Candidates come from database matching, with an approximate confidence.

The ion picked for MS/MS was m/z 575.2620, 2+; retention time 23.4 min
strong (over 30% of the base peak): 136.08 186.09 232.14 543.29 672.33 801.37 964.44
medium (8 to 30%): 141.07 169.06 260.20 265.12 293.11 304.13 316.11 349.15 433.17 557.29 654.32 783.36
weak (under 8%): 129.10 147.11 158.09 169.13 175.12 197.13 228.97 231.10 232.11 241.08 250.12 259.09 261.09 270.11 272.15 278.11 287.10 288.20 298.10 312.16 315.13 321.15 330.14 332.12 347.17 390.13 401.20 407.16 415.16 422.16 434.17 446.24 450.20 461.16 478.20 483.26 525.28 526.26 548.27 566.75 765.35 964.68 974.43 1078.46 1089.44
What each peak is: immonium Y at 136.08; a2 at 158.09; b2-NH3 at 169.06; PV-CO internal at 169.13; y1 at 175.12; b2 at 186.09; PV internal at 197.13; EE-CO internal at 231.10; y2 at 232.14; EE-H2O internal at 241.08; NY-CO internal at 250.12; EE internal at 259.09; YE-CO internal at 265.12; y5²⁺ at 272.15; NY internal at 278.11; YE internal at 293.11; PVD internal at 312.16; a3 at 321.15; y3-NH3 at 330.14; b3-NH3 at 332.12; y3 at 347.17; b3 at 349.15; NYE internal at 407.16; YEE internal at 422.16; a4 at 450.20; b4-NH3 at 461.16; b4 at 478.20; y5-H2O at 525.28; y5-NH3 at 526.26; y5 at 543.29; prec-NH3²⁺ at 566.75; y6-H2O at 654.32; y6 at 672.33; y7-H2O at 783.36; y7 at 801.37; y8 at 964.44
Match: ANYEEPVDGR [confident, 99%]
Molecular formula: C48H72N14O19
Calculated monoisotopic mass: 1148.5098 Da
Error: -0.3 ppm
Cleavages seen: 7 of 9
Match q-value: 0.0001

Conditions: Recorded for this sample: organism: Metallosphaera javensis; material: whole cells; treatment: none (host monoculture). Digestion: trypsin. Acquisition: HCD on Orbitrap Exploris 480.